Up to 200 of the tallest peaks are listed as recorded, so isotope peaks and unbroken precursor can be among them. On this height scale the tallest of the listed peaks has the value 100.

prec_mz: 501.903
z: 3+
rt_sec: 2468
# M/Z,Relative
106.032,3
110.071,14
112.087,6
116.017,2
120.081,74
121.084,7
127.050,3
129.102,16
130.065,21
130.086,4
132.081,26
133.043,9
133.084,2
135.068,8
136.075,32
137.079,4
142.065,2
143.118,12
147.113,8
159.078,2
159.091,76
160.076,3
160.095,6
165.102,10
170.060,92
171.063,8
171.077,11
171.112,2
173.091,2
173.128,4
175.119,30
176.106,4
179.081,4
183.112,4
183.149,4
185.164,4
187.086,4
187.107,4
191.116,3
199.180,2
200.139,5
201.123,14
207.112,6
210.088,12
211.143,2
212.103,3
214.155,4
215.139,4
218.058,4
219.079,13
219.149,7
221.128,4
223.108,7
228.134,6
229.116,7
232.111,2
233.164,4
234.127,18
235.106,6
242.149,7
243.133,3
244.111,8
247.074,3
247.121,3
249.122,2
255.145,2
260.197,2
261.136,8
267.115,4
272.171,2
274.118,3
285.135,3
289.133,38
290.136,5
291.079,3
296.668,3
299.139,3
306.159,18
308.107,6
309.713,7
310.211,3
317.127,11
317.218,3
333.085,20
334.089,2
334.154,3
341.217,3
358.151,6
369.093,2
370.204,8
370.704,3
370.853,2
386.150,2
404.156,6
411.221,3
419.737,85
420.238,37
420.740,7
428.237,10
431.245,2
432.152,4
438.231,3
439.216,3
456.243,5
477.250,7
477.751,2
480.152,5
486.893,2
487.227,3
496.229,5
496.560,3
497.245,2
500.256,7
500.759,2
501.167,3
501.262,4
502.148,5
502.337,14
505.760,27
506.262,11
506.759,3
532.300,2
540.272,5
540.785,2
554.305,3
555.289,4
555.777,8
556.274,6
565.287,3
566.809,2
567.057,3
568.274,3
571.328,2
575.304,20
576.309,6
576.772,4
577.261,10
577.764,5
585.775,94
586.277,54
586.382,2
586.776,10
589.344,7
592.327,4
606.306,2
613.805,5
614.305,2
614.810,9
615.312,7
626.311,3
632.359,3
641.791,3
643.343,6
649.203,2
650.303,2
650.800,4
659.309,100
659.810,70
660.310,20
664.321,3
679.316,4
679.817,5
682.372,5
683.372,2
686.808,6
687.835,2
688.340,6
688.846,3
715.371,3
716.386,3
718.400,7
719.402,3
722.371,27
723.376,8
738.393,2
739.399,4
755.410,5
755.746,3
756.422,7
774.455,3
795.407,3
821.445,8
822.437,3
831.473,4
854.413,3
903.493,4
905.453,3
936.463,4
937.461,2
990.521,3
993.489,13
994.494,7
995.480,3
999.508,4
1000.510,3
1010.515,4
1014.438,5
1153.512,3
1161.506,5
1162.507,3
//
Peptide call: WFC[+57.0215]GDVFFNRR - 99%
PTMs: carbamidomethylation on C3
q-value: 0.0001
Taxon: Toxoplasma gondii
Residues whose order the peaks leave open: F8-R10
Fragment annotation: 112.09 = imm R-NH3, 120.08 = imm F, 121.08 = imm F+i, 133.04 = imm C(cam), 159.09 = imm W, 160.10 = imm W+i, 175.12 = y1, 218.06 = int(C[+57.0215]G), 296.67 = y4²⁺, 306.16 = a2, 308.11 = int(FC[+57.0215]), 333.09 = int(C[+57.0215]GD), 334.09 = int(C[+57.0215]GD)+i, 334.15 = b2, 370.20 = y5²⁺, 370.70 = y5²⁺+i, 411.22 = y6-NH3²⁺, 419.74 = y6²⁺, 420.24 = y6²⁺+i, 420.74 = y6²⁺+2i, 428.24 = y3-NH3, 432.15 = int(C[+57.0215]GDV), 477.25 = y7²⁺, 477.75 = y7²⁺+i, 480.15 = int(FC[+57.0215]GD), 496.23 = p-NH3³⁺, 496.56 = p-NH3³⁺+i, 497.25 = y8-NH3²⁺, 505.76 = y8²⁺, 506.26 = y8²⁺+i, 506.76 = y8²⁺+2i, 565.29 = int(FFNR), 575.30 = y4-NH3, 576.31 = y4-NH3+i, 576.77 = y9-H2O²⁺, 577.26 = y9-NH3²⁺, 577.76 = y9-NH3²⁺+i, 585.78 = y9²⁺, 586.28 = y9²⁺+i, 586.78 = y9²⁺+2i, 592.33 = y4, 650.30 = y10-H2O²⁺, 650.80 = y10-NH3²⁺, 659.31 = y10²⁺, 659.81 = y10²⁺+i, 660.31 = y10²⁺+2i, 722.37 = y5-NH3, 723.38 = y5-NH3+i, 739.40 = y5, 821.45 = y6-NH3, 936.46 = y7-NH3, 937.46 = y7-NH3+i, 993.49 = y8-NH3, 994.49 = y8-NH3+i, 1010.52 = y8, 1153.51 = y9-NH3

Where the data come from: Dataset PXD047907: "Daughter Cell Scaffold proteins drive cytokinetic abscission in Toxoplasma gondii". Taxon: Toxoplasma gondii GT1. Recorded for this sample: material: tachyzoites. Digestion enzyme: trypsin. Run on Q Exactive.